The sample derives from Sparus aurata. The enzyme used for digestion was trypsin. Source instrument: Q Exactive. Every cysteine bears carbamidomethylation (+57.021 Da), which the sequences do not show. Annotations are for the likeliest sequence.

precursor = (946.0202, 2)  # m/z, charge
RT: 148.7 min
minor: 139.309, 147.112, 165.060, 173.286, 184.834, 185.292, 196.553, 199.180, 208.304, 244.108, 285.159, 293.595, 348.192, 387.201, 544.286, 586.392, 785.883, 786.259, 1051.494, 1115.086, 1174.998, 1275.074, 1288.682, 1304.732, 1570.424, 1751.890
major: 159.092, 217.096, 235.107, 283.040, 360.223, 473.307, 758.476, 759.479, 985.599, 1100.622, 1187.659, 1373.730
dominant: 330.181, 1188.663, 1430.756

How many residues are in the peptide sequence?
Length: 19 residues.

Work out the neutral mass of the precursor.
From (m/z − 1.00728) × 2 we get 1890.026 Da.

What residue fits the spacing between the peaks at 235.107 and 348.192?
Observed 113.085, residue mass 113.084, matched to leucine or isoleucine (L/I).

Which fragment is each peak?
b3-H2O 330.181; y15 1430.756; y13 isotope 1188.663; y13 1187.659; y11 985.599; y4 360.223; b2 235.107; y12 1100.622; y14 1373.730; y5 473.307; y8 758.476; b2-H2O 217.096; W immonium 159.092; y1 147.112; y6 586.392; int(GW) 244.108; b3 348.192

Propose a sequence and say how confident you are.
FSLLGWSDGGITALIAAAK
Confidence in the match: high
Lower-ranked matches: none

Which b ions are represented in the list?
b2 and b3.

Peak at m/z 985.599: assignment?
m/z 985.599 is assigned as y11, that is, the last 11 residues (GGITALIAAAK), charge 1+.